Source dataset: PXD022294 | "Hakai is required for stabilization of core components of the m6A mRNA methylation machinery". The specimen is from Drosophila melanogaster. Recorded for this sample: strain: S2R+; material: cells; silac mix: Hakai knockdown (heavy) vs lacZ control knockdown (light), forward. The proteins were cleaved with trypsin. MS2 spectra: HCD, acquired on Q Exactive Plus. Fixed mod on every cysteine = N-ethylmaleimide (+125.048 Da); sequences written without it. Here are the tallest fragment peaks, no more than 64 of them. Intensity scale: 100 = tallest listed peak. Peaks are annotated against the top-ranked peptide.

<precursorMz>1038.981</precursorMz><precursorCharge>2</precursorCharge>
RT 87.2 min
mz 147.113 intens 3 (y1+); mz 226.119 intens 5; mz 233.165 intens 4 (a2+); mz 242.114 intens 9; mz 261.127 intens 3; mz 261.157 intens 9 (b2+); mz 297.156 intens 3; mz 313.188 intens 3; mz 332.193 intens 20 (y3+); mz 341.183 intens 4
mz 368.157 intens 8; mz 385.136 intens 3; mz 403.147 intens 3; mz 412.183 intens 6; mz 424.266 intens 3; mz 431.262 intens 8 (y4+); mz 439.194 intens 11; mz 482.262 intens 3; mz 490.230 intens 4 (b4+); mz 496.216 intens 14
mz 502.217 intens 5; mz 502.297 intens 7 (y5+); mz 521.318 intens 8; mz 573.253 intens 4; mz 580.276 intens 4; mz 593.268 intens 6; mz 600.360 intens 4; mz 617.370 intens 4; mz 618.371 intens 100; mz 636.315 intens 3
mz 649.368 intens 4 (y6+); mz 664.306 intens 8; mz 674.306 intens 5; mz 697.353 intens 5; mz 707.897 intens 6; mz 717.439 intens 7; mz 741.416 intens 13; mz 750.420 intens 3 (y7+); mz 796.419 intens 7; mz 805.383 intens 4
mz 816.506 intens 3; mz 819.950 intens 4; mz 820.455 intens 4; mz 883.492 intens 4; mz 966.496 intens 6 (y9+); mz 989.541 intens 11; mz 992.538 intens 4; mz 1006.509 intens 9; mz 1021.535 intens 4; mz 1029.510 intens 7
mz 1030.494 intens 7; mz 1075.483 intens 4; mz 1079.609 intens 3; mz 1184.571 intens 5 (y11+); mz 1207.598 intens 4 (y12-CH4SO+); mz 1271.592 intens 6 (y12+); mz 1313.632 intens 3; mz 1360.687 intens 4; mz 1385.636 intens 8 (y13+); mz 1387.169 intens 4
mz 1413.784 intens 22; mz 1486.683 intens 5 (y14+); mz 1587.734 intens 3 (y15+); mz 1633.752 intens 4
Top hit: LFNDTTNSM(+15.99)ASETFAVANK (confidence 0.99)
Molecular formula: C88H137N23O33S
Calculated mass: 2075.9470 Da
Explained intensity: 21%
Bond coverage: 13 of 18
From protein: Ran GTPase-activating protein (RanGAP, Q9VIW3)
Position in protein: 429-447